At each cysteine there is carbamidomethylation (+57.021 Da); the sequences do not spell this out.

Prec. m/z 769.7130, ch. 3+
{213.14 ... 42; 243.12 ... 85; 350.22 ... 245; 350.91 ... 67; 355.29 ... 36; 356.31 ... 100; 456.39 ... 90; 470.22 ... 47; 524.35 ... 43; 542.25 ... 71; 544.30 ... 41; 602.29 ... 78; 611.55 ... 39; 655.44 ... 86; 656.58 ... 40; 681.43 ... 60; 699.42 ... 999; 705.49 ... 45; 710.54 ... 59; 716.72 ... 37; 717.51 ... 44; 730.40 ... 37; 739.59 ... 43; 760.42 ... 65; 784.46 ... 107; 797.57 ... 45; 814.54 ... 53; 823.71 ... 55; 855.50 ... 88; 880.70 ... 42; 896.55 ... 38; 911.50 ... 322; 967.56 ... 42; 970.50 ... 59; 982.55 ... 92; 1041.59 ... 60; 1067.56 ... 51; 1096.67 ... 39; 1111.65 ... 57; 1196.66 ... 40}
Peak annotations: 602.29 y6; 699.42 y7 +P; 350.22 y7++; 814.54 y8 +D; 911.50 y9 +P; 456.39 y9++; 982.55 y10 +A; 1111.65 y11 +E; 243.12 b2 +EL; 356.31 b3 +I; 542.25 b4 +W; 896.55 b8; 1196.66 b11 +DGQ; 681.43 y7-H2O; 967.56 y19-H2O++; 524.35 b4-H2O
Peptide call: ELIWPSAVDGQEAPDPPSSGVR (high, 99%)
Modified residues: none; Formula: C101H155N27O35; Precursor mass error: -0.3 ppm; Matched intensity: 65%; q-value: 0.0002; Observed mass: 2306.117 Da

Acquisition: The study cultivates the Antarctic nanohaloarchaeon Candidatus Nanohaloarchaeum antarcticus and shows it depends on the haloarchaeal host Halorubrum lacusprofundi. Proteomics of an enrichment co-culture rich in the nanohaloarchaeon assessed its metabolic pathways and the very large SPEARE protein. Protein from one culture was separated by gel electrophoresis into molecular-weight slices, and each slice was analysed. Conditions of this sample: run type: fraction series; organism: Candidatus Nanohaloarchaeum antarcticus with Halorubrum lacusprofundi (enrichment co-culture); material: cells (whole cell protein extract); extract: SDS-PAGE gel slice, in-gel trypsin digest; fraction: gel slice 95-175 kDa. Digestion protease: trypsin. Tandem mass spectra were obtained on Orbitrap Fusion Lumos. MS2 resolution: low (0.5 m/z tolerance).